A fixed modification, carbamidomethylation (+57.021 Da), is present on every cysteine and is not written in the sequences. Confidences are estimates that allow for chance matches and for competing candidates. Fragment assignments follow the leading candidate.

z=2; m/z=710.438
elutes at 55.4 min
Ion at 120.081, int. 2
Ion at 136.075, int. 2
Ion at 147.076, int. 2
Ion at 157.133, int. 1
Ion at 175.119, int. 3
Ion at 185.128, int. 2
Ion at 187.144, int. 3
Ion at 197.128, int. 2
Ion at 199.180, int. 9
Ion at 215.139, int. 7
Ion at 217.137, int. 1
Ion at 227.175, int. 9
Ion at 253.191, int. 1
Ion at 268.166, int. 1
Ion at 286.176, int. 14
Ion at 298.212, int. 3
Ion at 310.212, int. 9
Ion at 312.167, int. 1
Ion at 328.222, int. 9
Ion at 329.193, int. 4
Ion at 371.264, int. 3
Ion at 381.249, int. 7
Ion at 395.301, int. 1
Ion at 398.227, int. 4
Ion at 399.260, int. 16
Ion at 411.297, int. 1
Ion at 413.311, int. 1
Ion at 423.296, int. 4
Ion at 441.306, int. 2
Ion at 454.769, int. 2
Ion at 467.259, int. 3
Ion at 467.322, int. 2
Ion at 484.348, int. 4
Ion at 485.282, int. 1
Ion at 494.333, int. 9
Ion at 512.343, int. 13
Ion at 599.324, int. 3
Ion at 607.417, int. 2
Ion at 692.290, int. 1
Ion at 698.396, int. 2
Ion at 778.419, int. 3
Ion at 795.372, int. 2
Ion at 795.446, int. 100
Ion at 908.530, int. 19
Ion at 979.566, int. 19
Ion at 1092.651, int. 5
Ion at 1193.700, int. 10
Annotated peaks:
ion	m/z
internal LA-CO	157.133
y(1)	175.119
internal LA	185.128
internal IT-CO	187.144
internal PV	197.128
a(2)	199.180
internal IT	215.139
b(2)	227.175
internal TLA-H2O	268.166
internal TLA	286.176
internal LAI	298.212
b(3)-H2O	310.212
y(3)-NH3	312.167
b(3)	328.222
y(3)	329.193
internal AIPV	381.249
y(7) 2+	398.227
internal ITLA	399.260
a(4)	413.311
b(4)-H2O	423.296
b(4)	441.306
y(8) 2+	454.769
internal PVNK(fo)	467.259
a(5)	484.348
y(4)	485.282
b(5)-H2O	494.333
b(5)	512.343
y(5)	599.324
b(6)-H2O	607.417
y(6)	698.396
y(7)-NH3	778.419
y(7)	795.446
y(8)	908.530
y(9)	979.566
y(10)	1092.651
y(11)	1193.700
Rank 1: LITLAIPVNK(fo)PGR
Confidence: 90%
Calculated monoisotopic mass: 1418.8609 Da; Matched intensity: 94%; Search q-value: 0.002; Stretches of unproven order: P11-G12

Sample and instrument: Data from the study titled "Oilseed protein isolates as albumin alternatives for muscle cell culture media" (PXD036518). Alkaline extraction (pH 12.5), acid precipitation (pH 4.5), resolubilization at pH 7.2, 3 kDa ultrafiltration; DTT/IAA, S-trap trypsin digestion; nanoLC C18 100-min gradient, Orbitrap Exploris 480 DDA. Sample conditions: organism: Glycine max; material: soybean protein isolate; extract: alkaline extraction, acid precipitation, soluble at pH 7.2, ultrafiltration 3 kDa. enzyme=trypsin. Spectra were acquired by HCD fragmentation; the instrument was Orbitrap Exploris 480.